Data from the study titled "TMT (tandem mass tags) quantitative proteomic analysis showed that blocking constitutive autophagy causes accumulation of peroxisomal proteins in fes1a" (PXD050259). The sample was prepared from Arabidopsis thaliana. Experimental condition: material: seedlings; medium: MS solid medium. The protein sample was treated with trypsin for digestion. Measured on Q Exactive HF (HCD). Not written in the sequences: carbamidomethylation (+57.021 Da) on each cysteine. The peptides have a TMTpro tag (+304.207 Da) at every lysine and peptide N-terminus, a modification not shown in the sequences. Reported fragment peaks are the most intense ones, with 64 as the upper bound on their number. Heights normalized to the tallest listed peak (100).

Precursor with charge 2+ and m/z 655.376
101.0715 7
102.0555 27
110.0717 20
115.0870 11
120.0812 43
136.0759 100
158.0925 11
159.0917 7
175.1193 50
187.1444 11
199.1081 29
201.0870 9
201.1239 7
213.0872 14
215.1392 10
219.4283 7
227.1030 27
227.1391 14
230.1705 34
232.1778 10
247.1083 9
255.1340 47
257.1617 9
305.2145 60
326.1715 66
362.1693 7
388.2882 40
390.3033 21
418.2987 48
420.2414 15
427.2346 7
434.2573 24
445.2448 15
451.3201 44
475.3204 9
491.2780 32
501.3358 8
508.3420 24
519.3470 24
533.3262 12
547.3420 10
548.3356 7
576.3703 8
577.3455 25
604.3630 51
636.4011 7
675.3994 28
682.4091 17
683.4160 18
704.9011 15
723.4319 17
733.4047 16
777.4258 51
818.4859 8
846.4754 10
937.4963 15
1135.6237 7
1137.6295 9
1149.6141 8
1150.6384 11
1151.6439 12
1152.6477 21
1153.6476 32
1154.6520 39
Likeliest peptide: LDAEFGVVR
Assignment confidence: 99%
Modified residues: only the fixed ones
Monoisotopic mass: 1308.7362 Da
Matched intensity: 32%
Measured neutral mass: 1308.737 Da
Residues whose order the peaks leave open: F5-G6
Fragment assignments: 102.0555 -> immonium E, 120.0812 -> immonium F, 158.0925 -> y1-NH3, 175.1193 -> y1, 257.1617 -> y2-NH3, 305.2145 -> cleaved tag, 390.3033 -> a1, 418.2987 -> b1, 533.3262 -> b2, 576.3703 -> a3, 577.3455 -> y5, 604.3630 -> b3, 733.4047 -> b4, 777.4258 -> y7, 937.4963 -> b6, 1135.6237 -> b8